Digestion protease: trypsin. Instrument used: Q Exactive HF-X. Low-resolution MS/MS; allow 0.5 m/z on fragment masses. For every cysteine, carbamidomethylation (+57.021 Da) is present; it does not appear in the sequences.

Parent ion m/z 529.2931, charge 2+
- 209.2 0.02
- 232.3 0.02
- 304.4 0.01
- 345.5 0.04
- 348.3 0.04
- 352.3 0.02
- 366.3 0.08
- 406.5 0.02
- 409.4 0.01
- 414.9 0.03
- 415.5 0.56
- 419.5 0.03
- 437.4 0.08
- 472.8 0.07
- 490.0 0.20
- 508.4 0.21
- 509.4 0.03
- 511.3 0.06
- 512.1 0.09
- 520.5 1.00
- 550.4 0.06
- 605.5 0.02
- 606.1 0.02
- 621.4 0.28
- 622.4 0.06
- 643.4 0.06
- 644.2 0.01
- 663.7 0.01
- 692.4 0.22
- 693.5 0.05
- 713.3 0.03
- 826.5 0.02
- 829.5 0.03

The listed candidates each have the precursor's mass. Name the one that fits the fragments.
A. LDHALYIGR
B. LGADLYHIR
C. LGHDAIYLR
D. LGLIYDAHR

A (LDHALYIGR). Matches among the b and y ions: 13 for A, 1 for B, 2 for C and 1 for D.

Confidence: secure, 99%
Ion assignments:
ion	m/z
y2	232.3
y3	345.5
y4	508.4
y5	621.4
y6	692.4
y7	829.5
y7++	415.5
y8++	472.8
b3	366.3
b4	437.4
b5	550.4
b6	713.3
b7	826.5
b3-H2O	348.3
b4-H2O	419.5
parent-H2O++	520.5
y4 isotope	509.4
y5 isotope	622.4
y6 isotope	693.5